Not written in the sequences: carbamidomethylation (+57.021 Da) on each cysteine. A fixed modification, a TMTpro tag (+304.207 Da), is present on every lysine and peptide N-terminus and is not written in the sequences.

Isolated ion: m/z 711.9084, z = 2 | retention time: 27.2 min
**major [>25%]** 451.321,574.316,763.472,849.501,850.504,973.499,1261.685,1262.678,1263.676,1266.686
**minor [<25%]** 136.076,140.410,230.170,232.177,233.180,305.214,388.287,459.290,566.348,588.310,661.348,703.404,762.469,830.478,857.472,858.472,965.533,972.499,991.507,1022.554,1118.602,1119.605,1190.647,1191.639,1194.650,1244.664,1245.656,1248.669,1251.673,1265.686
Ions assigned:
451.321 → y1
566.348 → y2
762.469 → y4
849.501 → y5
459.290 → b2
574.316 → b3
661.348 → b4
857.472 → b6
972.499 → b7
305.214 → cleaved tag
Rank 1: PGDSPVDK
How sure: high
Theoretical neutral mass: 1421.8011 Da; Bonds covered: 5 of 7; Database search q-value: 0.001; Taxon: Mus musculus; Order not shown by the fragments: P1-G2, P5-V6

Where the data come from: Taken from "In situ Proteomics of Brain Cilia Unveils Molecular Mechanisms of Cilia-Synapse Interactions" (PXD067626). The sample originates from Mus musculus. Peptides were generated by digestion with trypsin. The fragments were produced by HCD.